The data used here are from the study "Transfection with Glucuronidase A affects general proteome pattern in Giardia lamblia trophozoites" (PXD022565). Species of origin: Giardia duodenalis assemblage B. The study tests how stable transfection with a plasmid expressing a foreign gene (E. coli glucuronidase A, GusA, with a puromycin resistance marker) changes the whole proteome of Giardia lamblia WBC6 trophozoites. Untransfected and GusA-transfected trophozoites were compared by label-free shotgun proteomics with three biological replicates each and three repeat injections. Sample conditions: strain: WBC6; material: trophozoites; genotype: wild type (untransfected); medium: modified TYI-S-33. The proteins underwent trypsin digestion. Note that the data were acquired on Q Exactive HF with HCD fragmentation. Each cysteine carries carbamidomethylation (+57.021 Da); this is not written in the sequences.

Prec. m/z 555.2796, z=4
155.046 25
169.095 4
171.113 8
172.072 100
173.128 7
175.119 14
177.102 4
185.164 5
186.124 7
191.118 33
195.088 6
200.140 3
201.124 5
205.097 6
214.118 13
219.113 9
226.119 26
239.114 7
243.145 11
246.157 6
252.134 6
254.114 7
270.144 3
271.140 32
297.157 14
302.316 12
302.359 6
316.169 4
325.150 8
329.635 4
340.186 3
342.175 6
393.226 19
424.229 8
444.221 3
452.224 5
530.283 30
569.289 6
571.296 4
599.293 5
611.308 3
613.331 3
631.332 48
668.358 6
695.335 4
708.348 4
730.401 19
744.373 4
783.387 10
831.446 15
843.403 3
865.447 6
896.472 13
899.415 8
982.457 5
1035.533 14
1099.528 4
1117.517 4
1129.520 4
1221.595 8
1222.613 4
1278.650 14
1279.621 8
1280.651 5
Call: GNVAFGSGLHGWGFTVTHFAR 99%
Formula: C103H144N30O26 | Theoretical neutral mass: 2217.0868 Da | Share of listed intensity explained: 72% | Protein: Protein Translation Elongation factor 2 (EF-2) (QR46_1356, A0A132NX19) | Measured neutral mass: 2217.089 Da | Order not fixed by the main ion series: G1-N2, G6-L9, G13-F14
Assigned peaks:
175.12  y1 +R
246.16  y2 +A
393.23  y3 +F
530.28  y4 +H
631.33  y5 +T
316.17  y5^2+
730.40  y6 +V
831.45  y7 +T
1035.53  y9 +GF
1221.60  y10 +W
611.31  y10^2+
1278.65  y11 +G
708.35  y12^2+ +H
865.45  y16^2+
172.07  b2 +GN
271.14  b3 +V
342.18  b4 +A
613.33  y5-H2O
155.05  b2-NH3
254.11  b3-NH3
325.15  b4-NH3
243.15  a3
171.11  int VA
173.13  int TV-CO
177.10  int FG-CO
186.12  int NV-CO
191.12  int AF-CO
195.09  int HG
201.12  int TV
205.10  int FG
214.12  int NV
219.11  int AF
239.11  int TH